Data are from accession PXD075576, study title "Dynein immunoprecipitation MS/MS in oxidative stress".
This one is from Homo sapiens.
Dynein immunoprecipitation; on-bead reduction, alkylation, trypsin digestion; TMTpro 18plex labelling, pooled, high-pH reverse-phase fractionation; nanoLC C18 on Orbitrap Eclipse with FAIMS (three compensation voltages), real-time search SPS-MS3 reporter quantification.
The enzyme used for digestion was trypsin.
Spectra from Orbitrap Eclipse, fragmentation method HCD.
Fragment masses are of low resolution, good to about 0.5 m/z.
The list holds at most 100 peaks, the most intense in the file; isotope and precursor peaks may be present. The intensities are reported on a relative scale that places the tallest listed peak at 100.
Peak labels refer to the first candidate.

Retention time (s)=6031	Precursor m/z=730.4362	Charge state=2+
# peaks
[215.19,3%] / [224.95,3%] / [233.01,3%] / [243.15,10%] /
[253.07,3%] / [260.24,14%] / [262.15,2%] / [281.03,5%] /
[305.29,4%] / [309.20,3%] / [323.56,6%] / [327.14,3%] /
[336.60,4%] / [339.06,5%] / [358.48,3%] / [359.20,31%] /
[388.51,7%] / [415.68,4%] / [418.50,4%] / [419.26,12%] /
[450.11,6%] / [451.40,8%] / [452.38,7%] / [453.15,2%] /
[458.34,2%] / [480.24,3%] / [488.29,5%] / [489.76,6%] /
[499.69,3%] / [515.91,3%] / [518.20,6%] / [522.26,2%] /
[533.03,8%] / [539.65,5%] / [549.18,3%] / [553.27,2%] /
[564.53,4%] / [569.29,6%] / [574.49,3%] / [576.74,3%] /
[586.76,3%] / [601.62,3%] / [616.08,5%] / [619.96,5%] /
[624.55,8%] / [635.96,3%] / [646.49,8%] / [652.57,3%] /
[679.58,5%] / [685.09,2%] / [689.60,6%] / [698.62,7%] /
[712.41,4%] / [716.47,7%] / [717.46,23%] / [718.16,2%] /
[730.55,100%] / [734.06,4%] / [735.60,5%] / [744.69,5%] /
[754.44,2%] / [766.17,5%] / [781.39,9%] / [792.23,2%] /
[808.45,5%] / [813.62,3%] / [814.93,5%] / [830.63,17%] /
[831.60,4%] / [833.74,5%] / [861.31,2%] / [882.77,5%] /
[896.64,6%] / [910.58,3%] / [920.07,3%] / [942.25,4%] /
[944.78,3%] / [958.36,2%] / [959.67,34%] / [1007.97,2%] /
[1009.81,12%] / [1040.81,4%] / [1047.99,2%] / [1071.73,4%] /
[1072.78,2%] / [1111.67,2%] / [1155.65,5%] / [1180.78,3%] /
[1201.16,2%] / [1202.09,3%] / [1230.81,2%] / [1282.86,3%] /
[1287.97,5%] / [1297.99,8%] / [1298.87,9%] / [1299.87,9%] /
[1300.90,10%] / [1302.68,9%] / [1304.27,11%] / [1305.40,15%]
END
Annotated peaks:
| m/z | ion |
|---|---|
| 451.40 | y1 |
| 564.53 | y2 |
| 679.58 | y3 |
| 808.45 | y4 |
| 652.57 | b3 |
| 781.39 | b4 |
| 896.64 | b5 |
| 1009.81 | b6 |
| 624.55 | a3 |
Possible peptides:
1. [+304.2071]-FSIEDLK[+304.2071] (90%)
Theoretical neutral mass: 1458.8579 Da | Matched intensity: 9% | Bonds covered: 4 of 6 | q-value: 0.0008 | Source protein: Thymocyte nuclear protein 1 (THYN1, Q9P016) | Location: 75-81 | Protein's organism: Homo sapiens | Precursor neutral mass: 1458.858 Da | Order not fixed by the main ion series: F1-I3